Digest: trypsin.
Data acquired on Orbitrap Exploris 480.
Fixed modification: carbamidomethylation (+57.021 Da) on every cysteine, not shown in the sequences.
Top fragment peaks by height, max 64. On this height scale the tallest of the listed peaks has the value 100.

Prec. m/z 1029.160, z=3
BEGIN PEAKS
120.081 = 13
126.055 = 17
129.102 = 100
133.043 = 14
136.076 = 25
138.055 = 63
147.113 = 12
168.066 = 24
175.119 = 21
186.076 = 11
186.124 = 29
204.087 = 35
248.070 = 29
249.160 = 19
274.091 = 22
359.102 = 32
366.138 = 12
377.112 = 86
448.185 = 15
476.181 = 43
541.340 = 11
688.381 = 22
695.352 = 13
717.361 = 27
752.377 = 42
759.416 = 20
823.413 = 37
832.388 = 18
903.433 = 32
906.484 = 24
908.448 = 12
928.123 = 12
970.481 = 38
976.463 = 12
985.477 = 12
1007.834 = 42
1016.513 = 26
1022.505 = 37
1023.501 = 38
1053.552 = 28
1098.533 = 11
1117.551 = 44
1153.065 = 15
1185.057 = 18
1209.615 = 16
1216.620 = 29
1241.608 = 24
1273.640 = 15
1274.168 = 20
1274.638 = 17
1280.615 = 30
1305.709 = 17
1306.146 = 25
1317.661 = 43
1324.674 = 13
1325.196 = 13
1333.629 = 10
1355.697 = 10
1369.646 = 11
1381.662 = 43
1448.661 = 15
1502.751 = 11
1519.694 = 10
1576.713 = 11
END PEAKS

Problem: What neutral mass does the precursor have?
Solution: Neutral mass = 3 × (m/z − 1.00728) = 3084.458 Da.

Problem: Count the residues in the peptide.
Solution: Peptide length = 27 residues.

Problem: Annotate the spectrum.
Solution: y1+ +R 175.119, y5+ 695.352, y6+ +G 752.377, y7+ +A 823.413, y8+ +F 970.481, y10+ +YF 1280.615, y11+ +T 1381.662, y21++ 1185.057, y22++ +I 1241.608, b2+ +CS 248.070, b3+ +E 377.112, b4+ +V 476.181, b6+ +KI 717.361, b7+ +D 832.388, b8+ +A 903.433, b9+ +I 1016.513, b10+ +T 1117.551, b12+ +TD 1333.629, b13+ +D 1448.661, b14+ +A 1519.694, b15+ +G 1576.713, y6-CH4SO+ 688.381, y7-CH4SO+ 759.416, y8-CH4SO+ 906.484, y9-CH4SO+ 1053.552, y10-CH4SO+ 1216.620, y11-CH4SO+ 1317.661, y21-CH4SO++ 1153.065, b3-H2O+ 359.102, a1+ 133.043, a4+ 448.185, p-CH4SO+++ 1007.834, internal GK 186.124, immonium F 120.081, immonium Y 136.076

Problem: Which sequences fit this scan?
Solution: CSEVKIDAITTDDAGKTYFFAGPIYM(+15.99)R
Conf.: high

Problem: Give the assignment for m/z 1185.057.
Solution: Ion y21++ is the peak at m/z 1185.057: the last 21 residues (DAITTDDAGKTYFFAGPIYMR), charge 2+.

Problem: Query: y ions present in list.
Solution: y1, y5, y6, y7, y8, y10, y11, y21 and y22.